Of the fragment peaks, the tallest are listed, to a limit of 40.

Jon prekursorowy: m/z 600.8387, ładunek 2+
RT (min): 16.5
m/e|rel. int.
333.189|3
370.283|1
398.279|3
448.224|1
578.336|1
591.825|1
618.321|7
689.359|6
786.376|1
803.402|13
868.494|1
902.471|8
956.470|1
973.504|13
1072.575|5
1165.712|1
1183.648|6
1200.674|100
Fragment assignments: 333.19: y3 +ASR, 618.32: y6 +GID, 689.36: y7 +A, 803.40: y8 +N, 902.47: y9 +V, 973.50: y10 +A, 1072.58: y11 +V, 398.28: b4, 868.49: b9, 786.38: y8-NH3, 370.28: a4, 1200.67: p
Rank 1: KVAVNAGIDASR
Match confidence: high, 99%
Modified residues: none; Chemical formula: C50H89N17O17; Share of listed intensity explained: 93%; Bonds covered: 7 of 11; Precursor neutral mass: 1199.663 Da

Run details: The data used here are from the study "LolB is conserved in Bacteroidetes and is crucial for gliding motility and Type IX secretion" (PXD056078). The origin of the sample is Flavobacterium johnsoniae. The protease here was trypsin. The instrument in this experiment was timsTOF Pro.